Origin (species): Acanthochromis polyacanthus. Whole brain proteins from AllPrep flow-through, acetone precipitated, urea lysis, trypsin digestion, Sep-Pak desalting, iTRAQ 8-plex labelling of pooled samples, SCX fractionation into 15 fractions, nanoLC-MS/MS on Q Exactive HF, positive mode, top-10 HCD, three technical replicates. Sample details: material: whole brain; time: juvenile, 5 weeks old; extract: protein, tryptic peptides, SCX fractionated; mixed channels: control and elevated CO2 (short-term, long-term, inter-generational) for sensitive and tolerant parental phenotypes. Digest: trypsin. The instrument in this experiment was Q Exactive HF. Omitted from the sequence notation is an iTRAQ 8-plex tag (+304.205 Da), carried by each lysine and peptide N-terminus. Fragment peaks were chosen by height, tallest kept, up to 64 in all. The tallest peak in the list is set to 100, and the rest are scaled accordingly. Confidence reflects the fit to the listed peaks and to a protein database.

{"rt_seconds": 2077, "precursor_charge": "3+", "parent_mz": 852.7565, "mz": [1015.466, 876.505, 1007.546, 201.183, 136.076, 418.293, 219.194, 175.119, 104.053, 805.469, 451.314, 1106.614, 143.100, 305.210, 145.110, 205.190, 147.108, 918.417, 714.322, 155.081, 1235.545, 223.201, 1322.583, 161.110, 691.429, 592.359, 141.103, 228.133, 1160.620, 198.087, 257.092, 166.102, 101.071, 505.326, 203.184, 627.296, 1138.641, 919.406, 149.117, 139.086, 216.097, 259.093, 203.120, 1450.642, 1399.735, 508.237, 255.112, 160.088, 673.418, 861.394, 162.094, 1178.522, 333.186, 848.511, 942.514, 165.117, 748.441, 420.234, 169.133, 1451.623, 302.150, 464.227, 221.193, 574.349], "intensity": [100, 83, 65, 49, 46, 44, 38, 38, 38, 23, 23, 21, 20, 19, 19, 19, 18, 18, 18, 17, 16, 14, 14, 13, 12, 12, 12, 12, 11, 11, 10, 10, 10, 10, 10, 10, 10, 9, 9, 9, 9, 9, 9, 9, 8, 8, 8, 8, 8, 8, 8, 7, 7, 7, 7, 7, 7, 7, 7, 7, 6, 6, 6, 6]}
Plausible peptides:
1. LSSVGGAMVQSGYPGFSYMSAR (high, 99%)
Elemental formula: C105[13C]7H174N29[15N]O34S2
Calculated mass: 2555.2455 Da
Error: +0.8 ppm
Bonds covered: 20 of 21
Protein's organism: Acanthochromis polyacanthus
Peaks accounted for:
m/z 1015.47: y9
m/z 876.51: b7
m/z 1007.55: b8
m/z 136.08: immonium Y
m/z 418.29: b1
m/z 175.12: y1
m/z 104.05: immonium M
m/z 805.47: b6
m/z 1106.61: b9
m/z 305.21: intact tag
m/z 918.42: y8
m/z 714.32: y6
m/z 155.08: PG internal
m/z 1235.55: y11
m/z 1322.58: y12
m/z 691.43: b4
m/z 592.36: b3
m/z 228.13: VQ internal
m/z 198.09: QS-H2O internal
m/z 101.07: immonium Q
m/z 505.33: b2
m/z 627.30: y5
m/z 216.10: QS internal
m/z 1450.64: y13
m/z 508.24: y9^2
m/z 673.42: b4-H2O
m/z 861.39: y7
m/z 1178.52: y10
m/z 333.19: y3
m/z 848.51: a7
m/z 748.44: b5
m/z 302.15: AMV internal
m/z 464.23: y4
m/z 574.35: b3-H2O